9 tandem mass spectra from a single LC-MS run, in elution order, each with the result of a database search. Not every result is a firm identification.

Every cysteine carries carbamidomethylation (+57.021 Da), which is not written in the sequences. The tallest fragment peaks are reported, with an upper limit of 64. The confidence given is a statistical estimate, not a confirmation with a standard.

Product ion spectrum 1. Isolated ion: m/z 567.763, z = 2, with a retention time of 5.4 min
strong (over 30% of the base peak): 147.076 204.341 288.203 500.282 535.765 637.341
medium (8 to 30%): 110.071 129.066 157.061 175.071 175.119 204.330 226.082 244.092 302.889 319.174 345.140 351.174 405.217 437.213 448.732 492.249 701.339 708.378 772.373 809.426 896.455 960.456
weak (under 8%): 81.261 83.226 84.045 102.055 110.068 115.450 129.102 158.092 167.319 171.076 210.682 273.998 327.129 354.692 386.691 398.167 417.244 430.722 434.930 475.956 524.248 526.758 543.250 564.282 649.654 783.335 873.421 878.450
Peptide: SSSTAHM[Oxidation]ELR 99%
What each peak is: y1 175.12; y2 288.20; y3 417.24; y4 564.28; y5 701.34; y5++ 351.17; y6 772.37; y6++ 386.69; y7 873.42; y7++ 437.21; y8 960.46; y9++ 524.25; b2 175.07; y1-NH3 158.09; y4-CH4SO 500.28; y5-CH4SO 637.34; y5-CH4SO++ 319.17; y6-CH4SO 708.38; y6-CH4SO++ 354.69; y7-CH4SO 809.43; y7-CH4SO++ 405.22; y8-CH4SO 896.46; y9-CH4SO++ 492.25; b2-H2O 157.06; b3-H2O 244.09; b4-H2O 345.14; a2 147.08; p-CH4SO++ 535.77; E-H2O immonium 84.05; E immonium 102.06; H immonium 110.07

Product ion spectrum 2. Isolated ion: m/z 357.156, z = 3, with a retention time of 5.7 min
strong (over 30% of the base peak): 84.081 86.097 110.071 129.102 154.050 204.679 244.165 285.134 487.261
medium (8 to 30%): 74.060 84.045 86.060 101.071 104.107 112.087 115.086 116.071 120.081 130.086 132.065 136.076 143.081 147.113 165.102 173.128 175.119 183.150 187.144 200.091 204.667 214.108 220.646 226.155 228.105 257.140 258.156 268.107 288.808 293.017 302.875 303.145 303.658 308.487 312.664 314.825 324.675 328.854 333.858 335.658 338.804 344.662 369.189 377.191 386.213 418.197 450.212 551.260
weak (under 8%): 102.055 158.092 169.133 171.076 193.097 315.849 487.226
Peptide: SM[Oxidation]FHTQM[Oxidation]R 90%
What each peak is: y1 175.12; y3 450.21; y4 551.26; y5++ 344.66; y6++ 418.20; y1-NH3 158.09; y2-CH4SO 258.16; y3-CH4SO 386.21; y4-CH4SO 487.26; y5-CH4SO++ 312.66; y5-H2O++ 335.66; b2-CH4SO 171.08; T immonium 74.06; Q-NH3 immonium 84.05; Q immonium 101.07; H immonium 110.07; R-NH3 immonium 112.09; F immonium 120.08

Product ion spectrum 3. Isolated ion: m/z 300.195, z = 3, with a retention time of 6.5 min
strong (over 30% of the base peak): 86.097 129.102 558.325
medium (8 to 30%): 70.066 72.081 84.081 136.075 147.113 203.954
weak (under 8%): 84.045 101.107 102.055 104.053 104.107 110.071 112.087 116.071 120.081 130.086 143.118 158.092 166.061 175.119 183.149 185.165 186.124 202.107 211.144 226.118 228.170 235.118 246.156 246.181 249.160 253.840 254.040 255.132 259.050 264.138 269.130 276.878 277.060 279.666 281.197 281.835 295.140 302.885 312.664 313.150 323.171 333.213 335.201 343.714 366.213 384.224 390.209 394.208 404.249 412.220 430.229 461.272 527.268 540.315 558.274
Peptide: LVKPGASVK 99%
What each peak is: y1 147.11; y2 246.18; y3 333.21; y4 404.25; y5 461.27; y6 558.33; y6++ 279.67; y7++ 343.71; y1-H2O 129.10; y1-NH3 130.09; y2-H2O 228.17; y6-H2O 540.32; y7-NH3++ 335.20; b4-NH3++ 211.14; a2 185.17; int PGA 226.12; int PGAS 313.15; int PGASV 412.22; P immonium 70.07; V immonium 72.08; K-NH3 immonium 84.08; L/I immonium 86.10; K immonium 101.11

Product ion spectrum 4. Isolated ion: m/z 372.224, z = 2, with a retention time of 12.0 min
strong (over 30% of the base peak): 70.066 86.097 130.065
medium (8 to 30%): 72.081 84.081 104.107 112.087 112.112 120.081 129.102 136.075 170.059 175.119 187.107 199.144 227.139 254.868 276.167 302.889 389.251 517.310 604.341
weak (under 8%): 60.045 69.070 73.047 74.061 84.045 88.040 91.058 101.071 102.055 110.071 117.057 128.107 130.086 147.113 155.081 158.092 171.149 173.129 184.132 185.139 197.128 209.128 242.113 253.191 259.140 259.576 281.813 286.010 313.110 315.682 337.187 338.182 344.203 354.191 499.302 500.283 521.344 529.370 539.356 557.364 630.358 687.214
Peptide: no confident match

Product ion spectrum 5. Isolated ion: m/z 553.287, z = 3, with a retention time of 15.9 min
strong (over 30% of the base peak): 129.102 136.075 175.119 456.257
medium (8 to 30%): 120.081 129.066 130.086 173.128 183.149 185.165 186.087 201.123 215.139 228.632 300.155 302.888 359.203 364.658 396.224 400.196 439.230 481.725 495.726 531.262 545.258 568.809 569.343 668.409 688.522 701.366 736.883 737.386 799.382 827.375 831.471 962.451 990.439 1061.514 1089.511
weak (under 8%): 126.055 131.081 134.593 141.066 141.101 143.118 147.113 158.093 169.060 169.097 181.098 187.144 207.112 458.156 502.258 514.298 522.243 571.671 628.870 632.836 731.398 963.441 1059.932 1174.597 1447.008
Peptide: GKKAQMCADVLPSPR 90%
What each peak is: y1 175.12; y3 359.20; y4 456.26; y4++ 228.63; y5 569.34; y6 668.41; y13++ 736.88; b9 990.44; b9++ 495.73; b10 1089.51; b10++ 545.26; y1-NH3 158.09; y4-NH3 439.23; b2-NH3 169.10; a9 962.45; y13++ 13C 737.39

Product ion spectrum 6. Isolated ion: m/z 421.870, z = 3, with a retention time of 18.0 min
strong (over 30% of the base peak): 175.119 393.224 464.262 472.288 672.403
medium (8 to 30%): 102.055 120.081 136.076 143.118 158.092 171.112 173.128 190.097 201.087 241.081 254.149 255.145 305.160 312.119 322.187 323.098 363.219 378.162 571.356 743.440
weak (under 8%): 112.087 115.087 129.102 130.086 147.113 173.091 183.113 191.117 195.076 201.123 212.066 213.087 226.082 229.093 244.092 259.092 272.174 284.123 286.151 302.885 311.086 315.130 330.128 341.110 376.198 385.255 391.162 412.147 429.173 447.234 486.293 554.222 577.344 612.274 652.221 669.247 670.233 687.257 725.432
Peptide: EEAENNLAAFR 99%
What each peak is: y1 175.12; y2 322.19; y3 393.22; y4 464.26; y5 577.34; b2 259.09; b3 330.13; b6 687.26; y1-NH3 158.09; y2-NH3 305.16; y3-NH3 376.20; y4-NH3 447.23; b2-H2O 241.08; b3-H2O 312.12; b6-H2O 669.25; b6-NH3 670.23; a1 102.06; int EA-CO 173.09; int EA 201.09; int EN-H2O 226.08; int NN 229.09; int EN 244.09; int AEN 315.13; int AENN 429.17; R-NH3 immonium 112.09; F immonium 120.08
Probably co-isolated: VATVSLPR/2 at m/z 421.76, with b2 171.11; y3 385.26; y4 472.29; y5 571.36; y6 672.40; y7 743.44

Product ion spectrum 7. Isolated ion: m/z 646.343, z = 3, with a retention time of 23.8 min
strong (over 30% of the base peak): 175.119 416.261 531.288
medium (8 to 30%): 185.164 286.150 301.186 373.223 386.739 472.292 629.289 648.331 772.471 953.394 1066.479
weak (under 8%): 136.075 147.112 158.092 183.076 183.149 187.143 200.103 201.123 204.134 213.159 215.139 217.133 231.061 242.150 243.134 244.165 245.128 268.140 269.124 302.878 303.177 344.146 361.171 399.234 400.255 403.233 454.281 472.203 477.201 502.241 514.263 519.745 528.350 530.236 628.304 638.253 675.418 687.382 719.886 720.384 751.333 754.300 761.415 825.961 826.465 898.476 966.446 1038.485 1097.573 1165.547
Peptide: AQDEGHLSDIVPFKVPGK 99%
What each peak is: y1 147.11; y2 204.13; y3 301.19; y4 400.26; y5 528.35; y6 675.42; y7 772.47; y7++ 386.74; b2 200.10; b6 638.25; b7 751.33; b9 953.39; b9++ 477.20; b10 1066.48; b11 1165.55; b2-NH3 183.08; a10 1038.49; int PFK 373.22; int VPFK 472.29

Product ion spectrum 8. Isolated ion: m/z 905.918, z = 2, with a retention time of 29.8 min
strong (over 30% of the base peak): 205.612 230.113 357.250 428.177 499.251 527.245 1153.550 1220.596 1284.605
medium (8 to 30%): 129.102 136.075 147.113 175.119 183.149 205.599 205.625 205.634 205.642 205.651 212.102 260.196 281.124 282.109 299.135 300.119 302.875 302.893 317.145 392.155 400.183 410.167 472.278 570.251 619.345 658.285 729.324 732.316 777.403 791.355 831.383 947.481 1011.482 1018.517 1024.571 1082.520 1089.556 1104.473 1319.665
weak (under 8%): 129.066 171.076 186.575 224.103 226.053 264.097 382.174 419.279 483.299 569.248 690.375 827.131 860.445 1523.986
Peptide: [Gln->pyro-Glu]-QSTQVMAASM[Oxidation]SAFDPLK 99%
What each peak is: y1 147.11; y2 260.20; y3 357.25; y4 472.28; y5 619.35; y6 690.38; y9 1011.48; y10 1082.52; y11 1153.55; y12 1284.61; b3 300.12; b4 428.18; b5 527.25; b6 658.29; b7 729.32; y1-H2O 129.10; y8-CH4SO 860.45; y9-CH4SO 947.48; y10-CH4SO 1018.52; y11-CH4SO 1089.56; y12-CH4SO 1220.60; y13-CH4SO 1319.67; b3-H2O 282.11; b4-H2O 410.17; a2 171.08; a4 400.18; a5 499.25; int TQ-H2O 212.10; int TQ 230.11; int STQ-H2O 299.14; int STQ 317.15

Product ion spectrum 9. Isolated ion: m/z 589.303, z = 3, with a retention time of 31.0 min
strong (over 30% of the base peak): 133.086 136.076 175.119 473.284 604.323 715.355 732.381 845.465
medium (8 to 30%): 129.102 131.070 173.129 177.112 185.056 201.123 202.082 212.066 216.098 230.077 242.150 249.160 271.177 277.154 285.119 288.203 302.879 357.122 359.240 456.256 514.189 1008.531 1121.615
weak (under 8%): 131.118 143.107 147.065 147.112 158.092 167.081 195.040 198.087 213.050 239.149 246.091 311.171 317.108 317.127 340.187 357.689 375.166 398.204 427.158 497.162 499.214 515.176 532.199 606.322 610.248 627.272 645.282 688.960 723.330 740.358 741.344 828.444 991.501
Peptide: DNSQSILYLQMNALR 99%
What each peak is: y1 175.12; y2 288.20; y3 359.24; y4 473.28; y5 604.32; y6 732.38; y7 845.47; y8 1008.53; y9 1121.62; b2 230.08; b3 317.11; b5 532.20; b6 645.28; y1-NH3 158.09; y2-NH3 271.18; y4-NH3 456.26; y6-NH3 715.36; y7-NH3 828.44; y8-NH3 991.50; b2-H2O 212.07; b2-NH3 213.05; b4-H2O 427.16; b5-H2O 514.19; b5-NH3 515.18; b6-H2O 627.27; b7-H2O 740.36; b7-NH3 741.34; a2 202.08; int SI-CO 173.13; int SQ-H2O 198.09; int SI 201.12; int SQ 216.10; int LQ 242.15; int MN 246.09; int LY-CO 249.16; int LY 277.15; int MNA 317.13; Y immonium 136.08

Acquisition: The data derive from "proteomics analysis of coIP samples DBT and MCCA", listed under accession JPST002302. The sample was taken from Mus musculus. Experimental condition: treatment: IgG control pull-down. Peptides were generated by digestion with trypsin. Instrument used: Q Exactive. Fragmentation used: HCD.